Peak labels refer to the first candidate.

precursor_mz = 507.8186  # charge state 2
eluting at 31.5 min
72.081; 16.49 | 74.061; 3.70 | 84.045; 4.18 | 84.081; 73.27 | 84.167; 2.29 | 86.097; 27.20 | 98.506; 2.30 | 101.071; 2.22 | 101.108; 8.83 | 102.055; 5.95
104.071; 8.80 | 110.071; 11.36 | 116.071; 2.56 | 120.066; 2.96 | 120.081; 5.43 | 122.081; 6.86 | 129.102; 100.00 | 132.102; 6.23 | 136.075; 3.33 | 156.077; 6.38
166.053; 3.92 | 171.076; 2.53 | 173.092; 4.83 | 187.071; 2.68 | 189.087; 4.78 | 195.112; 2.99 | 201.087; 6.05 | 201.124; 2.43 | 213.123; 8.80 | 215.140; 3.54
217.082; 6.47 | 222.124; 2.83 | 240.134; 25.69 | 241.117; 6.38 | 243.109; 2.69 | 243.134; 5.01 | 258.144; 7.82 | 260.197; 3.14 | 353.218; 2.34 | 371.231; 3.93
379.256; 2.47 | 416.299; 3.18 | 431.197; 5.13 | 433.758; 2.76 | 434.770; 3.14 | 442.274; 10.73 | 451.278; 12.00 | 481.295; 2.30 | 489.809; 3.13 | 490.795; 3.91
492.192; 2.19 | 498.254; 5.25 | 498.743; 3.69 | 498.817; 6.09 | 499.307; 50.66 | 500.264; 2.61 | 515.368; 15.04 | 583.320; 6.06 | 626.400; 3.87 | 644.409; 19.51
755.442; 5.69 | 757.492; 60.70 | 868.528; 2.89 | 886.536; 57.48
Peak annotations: {"132.10": "y1", "260.20": "y2", "416.30": "y3", "515.37": "y4", "644.41": "y5", "757.49": "y6", "379.26": "y6++", "886.54": "y7", "258.14": "b2", "371.23": "b3", "755.44": "b6", "442.27": "b7++", "626.40": "y5-H2O", "868.53": "y7-H2O", "434.77": "y7-H2O++", "240.13": "b2-H2O", "241.12": "b2-NH3", "353.22": "b3-H2O", "433.76": "b7-NH3++", "101.11": "a1", "498.82": "precursor-H2O++", "499.31": "precursor-NH3++", "215.14": "int. EL-CO", "243.13": "int. EL", "72.08": "imm V", "84.05": "imm E-H2O", "84.08": "imm K-NH3", "86.10": "imm L/I", "102.06": "imm E"}
Call: KELEVRKL
Probability: 99%
Other possibilities: nothing close
PTMs: none
Chemical formula: C45H83N13O13
Monoisotopic mass: 1013.6233 Da
Matched intensity: 63%
Bonds covered: 7 of 7
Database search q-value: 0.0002
Protein: NADH dehydrogenase [ubiquinone] 1 beta subcomplex subunit 5, mitochondrial (NDUFB5, O43674)
Organism: Homo sapiens
Precursor neutral mass: 1013.623 Da
Order not fixed by the main ion series: none

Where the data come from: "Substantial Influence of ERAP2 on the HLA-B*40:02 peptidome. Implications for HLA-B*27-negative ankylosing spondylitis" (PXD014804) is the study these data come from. The sample was prepared from Homo sapiens. Recorded for this sample: strain: HMy2.C1R transfected with HLA-B*40:02; material: B lymphoblastoid cells; extract: HLA class I-bound peptides (W6/32 immunoaffinity, acid elution). Enzyme: none (no digestion step). Note that the data were acquired on Q Exactive with HCD fragmentation.